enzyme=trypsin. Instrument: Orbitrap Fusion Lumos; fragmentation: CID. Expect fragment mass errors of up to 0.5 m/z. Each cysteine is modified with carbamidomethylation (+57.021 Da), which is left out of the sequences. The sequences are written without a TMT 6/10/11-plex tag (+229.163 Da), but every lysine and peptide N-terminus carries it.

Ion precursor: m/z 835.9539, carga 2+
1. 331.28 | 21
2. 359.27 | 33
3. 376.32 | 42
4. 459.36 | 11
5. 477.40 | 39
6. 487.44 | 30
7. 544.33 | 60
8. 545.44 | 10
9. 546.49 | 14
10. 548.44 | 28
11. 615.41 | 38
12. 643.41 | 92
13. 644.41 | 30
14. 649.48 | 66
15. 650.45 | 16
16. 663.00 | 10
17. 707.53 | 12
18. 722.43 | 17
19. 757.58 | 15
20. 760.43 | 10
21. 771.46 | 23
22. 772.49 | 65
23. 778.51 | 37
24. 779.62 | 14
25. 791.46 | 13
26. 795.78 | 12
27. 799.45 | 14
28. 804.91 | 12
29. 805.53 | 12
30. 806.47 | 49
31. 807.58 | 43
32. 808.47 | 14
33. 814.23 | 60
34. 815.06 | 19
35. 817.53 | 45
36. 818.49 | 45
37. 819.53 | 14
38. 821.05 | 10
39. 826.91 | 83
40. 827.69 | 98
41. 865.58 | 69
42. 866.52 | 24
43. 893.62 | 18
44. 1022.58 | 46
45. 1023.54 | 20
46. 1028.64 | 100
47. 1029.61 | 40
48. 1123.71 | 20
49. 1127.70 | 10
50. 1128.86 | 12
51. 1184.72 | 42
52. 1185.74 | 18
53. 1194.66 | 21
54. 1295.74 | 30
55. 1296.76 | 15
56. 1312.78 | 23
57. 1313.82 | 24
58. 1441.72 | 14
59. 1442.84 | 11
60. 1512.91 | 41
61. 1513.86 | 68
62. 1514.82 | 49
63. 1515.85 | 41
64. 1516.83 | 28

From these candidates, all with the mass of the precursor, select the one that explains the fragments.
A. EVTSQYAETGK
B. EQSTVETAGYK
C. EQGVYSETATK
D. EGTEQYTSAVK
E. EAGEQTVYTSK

Option: C; peptide: EQGVYSETATK.

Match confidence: 99%
Matched peaks:
331.28 → a1
359.27 → b1
376.32 → y1
459.36 → a2 or y2-H2O
477.40 → y2
487.44 → b2
544.33 → b3
545.44 → b3 isotope
548.44 → y3
615.41 → a4
643.41 → b4
644.41 → b4 isotope
649.48 → y4
650.45 → y4 isotope
760.43 → y5-H2O
778.51 → y5
779.62 → y5 isotope
806.47 → b5
826.91 → precursor-H2O++
865.58 → y6
866.52 → y6 isotope
893.62 → b6
1022.58 → b7
1023.54 → b7 isotope
1028.64 → y7
1029.61 → y7 isotope
1123.71 → b8
1127.70 → y8
1184.72 → y9
1185.74 → y9 isotope
1194.66 → b9
1295.74 → b10
1296.76 → b10 isotope
1312.78 → y10
1313.82 → y10 isotope